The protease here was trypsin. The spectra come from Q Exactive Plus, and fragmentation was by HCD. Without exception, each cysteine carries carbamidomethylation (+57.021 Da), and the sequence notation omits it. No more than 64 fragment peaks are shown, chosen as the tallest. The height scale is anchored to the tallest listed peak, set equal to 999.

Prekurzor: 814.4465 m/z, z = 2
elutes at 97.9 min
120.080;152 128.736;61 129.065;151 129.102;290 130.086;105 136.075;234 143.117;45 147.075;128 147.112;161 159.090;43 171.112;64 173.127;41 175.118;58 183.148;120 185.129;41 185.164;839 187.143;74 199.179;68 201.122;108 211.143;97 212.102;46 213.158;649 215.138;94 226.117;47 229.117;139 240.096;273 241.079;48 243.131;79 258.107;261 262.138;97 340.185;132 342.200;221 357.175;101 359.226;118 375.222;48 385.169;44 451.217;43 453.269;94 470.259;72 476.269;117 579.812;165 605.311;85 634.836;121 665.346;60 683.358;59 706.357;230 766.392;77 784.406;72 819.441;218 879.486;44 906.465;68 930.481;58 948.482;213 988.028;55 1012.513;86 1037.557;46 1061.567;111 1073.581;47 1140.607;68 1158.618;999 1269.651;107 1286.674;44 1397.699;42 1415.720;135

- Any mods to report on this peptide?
  Yes, it bears deamidation on N13.

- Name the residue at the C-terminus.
  Lysine (K)

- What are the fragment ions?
  y1 (147.11), y2 (262.14), y3 (375.22), y4 (476.27), y5 (605.31), y6 (706.36), y7 (819.44), y8 (948.48), y9 (1061.57), y10 (1158.62), y10^2 (579.81), y11 (1286.67), y12 (1415.72), b2 (213.16), b3 (342.20), b4 (470.26), y1-H2O (129.10), y1-NH3 (130.09), y10-H2O (1140.61), y11-NH3 (1269.65), y11-H2O^2 (634.84), y12-H2O (1397.70), a2 (185.16), int. PL-CO (183.15), int. LT-CO (187.14), int. VE-CO (201.12), int. PL (211.14), int. LT (215.14), int. QP (226.12), int. VE (229.12), int. EQ-H2O (240.10), int. LE (243.13), int. EQ (258.11), int. PLE (340.19), int. VEQ (357.18), int. PLEL (453.27), int. PLELTE (683.36)

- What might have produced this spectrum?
  1. IVEQPLELTETLN[+0.9840]K (confident)

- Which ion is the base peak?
  Ion: y10. m/z: 1158.618. Corresponds to the last 10 residues (PLELTETLNK), charge 1+.

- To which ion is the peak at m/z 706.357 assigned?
  The ion y6 gives the peak at m/z 706.357; it corresponds to the last 6 residues (TETLNK), charge 1+.

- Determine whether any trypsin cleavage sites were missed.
  None were missed.

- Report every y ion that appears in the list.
  y1, y2, y3, y4, y5, y6, y7, y8, y9, y10, y11 and y12.